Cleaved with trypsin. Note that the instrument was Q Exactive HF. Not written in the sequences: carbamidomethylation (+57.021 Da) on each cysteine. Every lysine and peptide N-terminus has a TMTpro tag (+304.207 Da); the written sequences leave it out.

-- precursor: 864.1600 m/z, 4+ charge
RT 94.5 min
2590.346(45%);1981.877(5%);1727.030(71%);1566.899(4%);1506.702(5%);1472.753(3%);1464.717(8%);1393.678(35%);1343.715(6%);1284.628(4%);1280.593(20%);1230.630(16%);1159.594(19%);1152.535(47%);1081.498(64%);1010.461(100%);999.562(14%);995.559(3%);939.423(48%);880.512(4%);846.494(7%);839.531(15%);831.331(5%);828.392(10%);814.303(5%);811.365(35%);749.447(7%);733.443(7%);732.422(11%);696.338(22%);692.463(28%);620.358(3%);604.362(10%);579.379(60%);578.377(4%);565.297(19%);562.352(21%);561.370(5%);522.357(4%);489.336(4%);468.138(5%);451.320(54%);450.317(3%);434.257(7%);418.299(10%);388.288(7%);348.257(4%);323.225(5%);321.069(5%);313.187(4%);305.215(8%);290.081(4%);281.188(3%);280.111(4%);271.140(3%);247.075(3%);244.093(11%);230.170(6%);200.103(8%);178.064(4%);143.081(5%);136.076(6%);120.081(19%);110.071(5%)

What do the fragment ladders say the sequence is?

The precursor m/z of 864.1600 at charge 4+ translates to a neutral mass of 3452.611 Da.

y ladder (C-terminus first), start = water + proton (19.018):
y1 451.320: +432.302 = K(+304.21)
y2 579.379: +128.059 = Q
y3 692.463: +113.084 = L/I
y4 839.531: +147.068 = F
y5 999.562: +160.031 = C(+57.02)
y6 1159.594: +160.032 = C(+57.02)
y7 1230.630: +71.036 = A
y8 1343.715: +113.085 = L/I
y9 1472.753: +129.038 = E
From the final y ion to the whole peptide (MH+): 1980.87 = an open gap

The b ladder begins at 1.007 (a proton) and is read from the N-terminus:
b1 434.257: +433.250 = E with the terminal +304.21
b2 565.297: +131.040 = M
b3 696.338: +131.041 = M
b4 811.365: +115.027 = D
b5 939.423: +128.058 = Q
b6 1010.461: +71.038 = A
b7 1081.498: +71.037 = A
b8 1152.535: +71.037 = A
b9 1280.593: +128.058 = Q
b10 1393.678: +113.085 = L/I
b11 1464.717: +71.039 = A
b? 1981.877: +517.160 = an open gap

Reading, N- to C-terminus: EMMDQAAAQLA[517.160 Da]ELACCFLQK (unresolved stretches are given as masses). I and L are not distinguished.

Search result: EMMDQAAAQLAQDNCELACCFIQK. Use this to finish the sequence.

The gap of 517.160 is QDNC[+57.0215], calculated 517.159.
Peptide mass: 3452.615 Da (calculated).

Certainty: 0.99
Identified fragments:
m/z 1010.461: b6+
m/z 1081.498: b7+
m/z 579.379: y2+
m/z 451.320: y1+
m/z 939.423: b5+
m/z 1152.535: b8+
m/z 1393.678: b10+
m/z 811.365: b4+
m/z 692.463: y3+
m/z 696.338: b3+
m/z 562.352: y2-NH3+
m/z 1280.593: b9+
m/z 120.081: immonium F
m/z 1159.594: y6+
m/z 565.297: b2+
m/z 1230.630: y7+
m/z 839.531: y4+
m/z 999.562: y5+
m/z 244.093: internal-DQ
m/z 305.215: tag ion
m/z 1464.717: b11+
m/z 200.103: internal-QA
m/z 434.257: b1+
m/z 1343.715: y8+
m/z 468.138: internal-CCF
m/z 1981.877: b15+
m/z 321.069: internal-CC
m/z 561.370: y2-H2O+
m/z 143.081: internal-AA
m/z 313.187: internal-AQL
m/z 290.081: internal-CE
m/z 247.075: internal-MD
m/z 1472.753: y9+
m/z 271.140: internal-QAA